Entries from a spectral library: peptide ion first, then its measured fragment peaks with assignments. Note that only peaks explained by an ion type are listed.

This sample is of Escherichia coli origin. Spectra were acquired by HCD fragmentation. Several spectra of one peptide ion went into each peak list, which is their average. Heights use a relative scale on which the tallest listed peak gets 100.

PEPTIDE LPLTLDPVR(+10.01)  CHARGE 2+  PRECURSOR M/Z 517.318
183.148 46% a2; 185.127 42% y1; 211.143 25% b2
326.169 11% internal-LDP; 381.247 100% y3; 496.274 3% y4
609.356 8% y5; 710.403 30% y6; 823.489 18% y7
920.542 3% y8
Confidence in the match: firm

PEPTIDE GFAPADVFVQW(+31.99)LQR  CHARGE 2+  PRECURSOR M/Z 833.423
120.081 42% Imm-F; 159.092 8% Imm-W; 175.119 22% y1
177.103 57% a2; 205.098 43% b2; 228.135 4% internal-VQ
240.135 6% internal-APA; 242.150 5% internal-LQ; 276.135 11% b3
284.124 100% internal-PAD; 303.178 8% y2; 347.137 3% internal-QW(+31.99)
355.158 7% internal-APAD; 362.171 3% internal-DVF; 375.202 3% internal-FVQ
383.193 23% internal-PADV; 416.262 8% y3; 530.262 13% internal-PADVF
617.305 26% y4-NH3; 634.334 13% y4; 695.860 4% y11++
745.363 6% y5-NH3; 762.392 37% y5; 861.460 44% y6
1008.529 76% y7; 1107.598 24% y8; 1222.625 28% y9
1293.666 17% y10; 1390.724 22% y11
Confidence in the match: firm

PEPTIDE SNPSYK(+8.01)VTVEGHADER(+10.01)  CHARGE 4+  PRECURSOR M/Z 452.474
102.055 13% Imm-E; 110.071 100% Imm-H; 136.076 57% Imm-Y
174.087 6% a2; 185.056 18% b2-NH3; 185.127 32% y1
202.082 18% b2; 314.169 89% y2; 319.150 10% y5++
347.660 7% y6++; 403.177 7% y7-H2O++; 429.196 8% y3
500.233 21% y4; 637.292 7% y5; 694.313 28% y6
805.344 6% y7-H2O; 823.356 26% y7; 922.424 10% y8
1023.473 19% y9; 1122.540 8% y10
Confidence in the match: firm

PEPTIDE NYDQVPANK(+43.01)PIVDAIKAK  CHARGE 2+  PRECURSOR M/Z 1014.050
101.071 18% Imm-Q; 129.102 66% y1-H2O; 130.086 10% y1-NH3
136.075 63% Imm-Y; 147.112 16% y1; 200.139 13% y2-H2O
218.149 17% y2; 250.118 92% a2; 261.086 25% b2-NH3
278.113 100% b2; 283.139 33% internal-PAN; 310.211 9% internal-PIV
346.244 18% y3; 375.129 19% b3-H2O; 376.113 14% b3-NH3
393.139 49% b3; 407.155 16% internal-YDQ; 425.238 17% internal-PIVD
504.170 9% b4-NH3; 521.198 34% b4; 530.366 9% y5
609.359 15% internal-PIVDAI; 620.266 13% b5; 954.598 31% y9
Confidence in the match: firm